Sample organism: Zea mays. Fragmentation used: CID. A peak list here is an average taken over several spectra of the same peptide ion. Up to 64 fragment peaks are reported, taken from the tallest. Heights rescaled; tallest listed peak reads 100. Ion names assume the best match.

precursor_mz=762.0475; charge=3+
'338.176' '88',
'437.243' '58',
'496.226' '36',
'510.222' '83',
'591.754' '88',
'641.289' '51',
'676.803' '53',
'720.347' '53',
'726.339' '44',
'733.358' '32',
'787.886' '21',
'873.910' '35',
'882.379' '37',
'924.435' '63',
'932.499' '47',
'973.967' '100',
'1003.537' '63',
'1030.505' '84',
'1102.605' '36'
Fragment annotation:
720.347: y(6)
932.499: y(8)
1003.537: y(9)
1102.605: y(10)
787.886: y(14)(2+)
873.910: y(16)(2+)
924.435: y(17)(2+)
973.967: y(18)(2+)
1030.505: y(19)(2+)
338.176: b(3)
437.243: b(4)
882.379: b(9)
510.222: b(10)(2+)
591.754: b(11)(2+)
641.289: b(12)(2+)
676.803: b(13)(2+)
726.339: b(14)(2+)
Putative IDs:
- SHIVTGDDGHYVAVIMELEAK | 0.99
Intensity explained: 94%